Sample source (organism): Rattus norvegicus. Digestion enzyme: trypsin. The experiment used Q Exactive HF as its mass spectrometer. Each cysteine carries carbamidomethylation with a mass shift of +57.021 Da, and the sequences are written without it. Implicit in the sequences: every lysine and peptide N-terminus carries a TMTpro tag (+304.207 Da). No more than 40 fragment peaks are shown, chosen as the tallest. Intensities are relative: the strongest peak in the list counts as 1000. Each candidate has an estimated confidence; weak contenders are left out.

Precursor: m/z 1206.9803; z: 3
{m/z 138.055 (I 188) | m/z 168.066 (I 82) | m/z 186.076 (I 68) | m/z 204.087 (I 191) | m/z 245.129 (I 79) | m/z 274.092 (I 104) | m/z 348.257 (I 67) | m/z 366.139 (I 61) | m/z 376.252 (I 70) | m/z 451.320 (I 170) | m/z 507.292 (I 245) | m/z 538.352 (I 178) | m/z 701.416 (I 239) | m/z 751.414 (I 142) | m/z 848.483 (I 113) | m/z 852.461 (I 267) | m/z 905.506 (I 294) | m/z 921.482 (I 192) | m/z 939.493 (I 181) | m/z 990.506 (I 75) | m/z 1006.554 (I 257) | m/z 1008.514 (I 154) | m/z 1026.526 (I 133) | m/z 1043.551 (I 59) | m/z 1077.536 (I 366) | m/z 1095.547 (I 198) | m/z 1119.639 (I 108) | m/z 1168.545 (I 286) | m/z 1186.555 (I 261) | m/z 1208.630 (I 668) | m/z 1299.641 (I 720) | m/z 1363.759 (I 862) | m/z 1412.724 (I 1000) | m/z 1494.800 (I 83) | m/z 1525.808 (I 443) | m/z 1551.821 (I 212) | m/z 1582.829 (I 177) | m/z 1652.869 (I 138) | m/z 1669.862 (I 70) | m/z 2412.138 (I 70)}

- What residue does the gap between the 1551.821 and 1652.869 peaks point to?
  A difference of 101.048 is observed; it matches threonine (T), residue mass 101.048.

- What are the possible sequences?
  * AMPFTSSCLIIGSLALTGMPFLTGFYSK (99%)

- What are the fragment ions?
  1412.724 (b10), 1363.759 (y9), 1299.641 (b9), 1525.808 (b11), 905.506 (y5), 1168.545 (b8-H2O), 852.461 (b5), 1186.555 (b8), 1006.554 (y6), 507.292 (b2), 701.416 (y3), 1551.821 (y11), 921.482 (b6-H2O), 939.493 (b6), 538.352 (y2), 1582.829 (b12), 451.320 (y1), 1008.514 (b7-H2O), 751.414 (b4), 1652.869 (y12), 1026.526 (b7), 848.483 (y4), 1119.639 (y7), 1494.800 (y10), 245.129 (int PF), 376.252 (b1), 1669.862 (b13), 348.257 (a1)

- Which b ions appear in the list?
  b1, b2, b4, b5, b6, b7, b8, b9, b10, b11, b12 and b13.

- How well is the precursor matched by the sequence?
  With a calculated m/z of 1206.9805, the error comes to -0.2 ppm.